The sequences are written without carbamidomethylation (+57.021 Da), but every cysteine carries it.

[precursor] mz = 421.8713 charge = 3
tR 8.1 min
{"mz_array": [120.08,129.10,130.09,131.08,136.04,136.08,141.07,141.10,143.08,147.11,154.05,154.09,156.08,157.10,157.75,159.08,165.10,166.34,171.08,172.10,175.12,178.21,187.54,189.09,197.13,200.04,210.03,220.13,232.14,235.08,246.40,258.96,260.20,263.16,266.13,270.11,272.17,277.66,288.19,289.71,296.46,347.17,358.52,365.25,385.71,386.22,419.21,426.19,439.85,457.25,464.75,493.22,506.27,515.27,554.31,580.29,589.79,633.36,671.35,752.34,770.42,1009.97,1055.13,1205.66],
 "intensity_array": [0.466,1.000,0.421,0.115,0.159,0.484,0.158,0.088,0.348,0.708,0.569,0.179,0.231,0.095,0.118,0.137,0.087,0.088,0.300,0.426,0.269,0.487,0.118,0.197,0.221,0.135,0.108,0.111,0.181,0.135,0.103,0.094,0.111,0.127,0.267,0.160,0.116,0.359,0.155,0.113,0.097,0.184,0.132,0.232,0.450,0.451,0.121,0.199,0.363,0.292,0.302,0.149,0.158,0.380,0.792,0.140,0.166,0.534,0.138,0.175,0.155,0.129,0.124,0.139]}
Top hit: SM[Oxidation]TSAHGSASALK
Reliability: 99%
Modifications: oxidation on M2 | Theoretical neutral mass: 1262.5925 Da | Share of listed intensity explained: 34% | Cleavages seen: 6 of 12 | Protein: Isoform 2 of Centrosomal protein of 170 kDa (CEP170, Q5SW79-2) | Position in protein: 1118-1130 | Organism: Homo sapiens | Observed mass: 1262.592 Da
Interpreted peaks: 147.11 = y1; 260.20 = y2; 633.36 = y7; 770.42 = y8; 385.71 = y8++; 464.75 = y10++; 515.27 = y11++; 235.08 = b2; 129.10 = y1-H2O; 130.09 = y1-NH3; 506.27 = y11-H2O++; 171.08 = b2-CH4SO; 266.13 = int(AHG); 386.22 = y8++ 13C

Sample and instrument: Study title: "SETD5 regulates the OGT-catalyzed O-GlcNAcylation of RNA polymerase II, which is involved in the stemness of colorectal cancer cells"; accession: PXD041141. The biological material was derived from Homo sapiens. The study asks how SETD5 drives stemness of colorectal cancer cells and whether it mediates OGT-catalyzed O-GlcNAcylation of RNA polymerase II. For mass spectrometry, Flag-tagged SETD5 was expressed in HEK293T cells together with OGT under OGA inhibitor (Thiamet-G) treatment, immunoprecipitated, and gel-digested to map its O-GlcNAcylation sites. Sample conditions: material: cells; genotype: overexpression of Flag-tagged SETD5 and OGT; treatment: Thiamet-G (OGA inhibitor); extract: anti-FLAG immunoprecipitation, SETD5 gel band in-gel tryptic digest. For digestion, trypsin was used. Peptides were fragmented with HCD and the spectra were recorded on Orbitrap Fusion Lumos.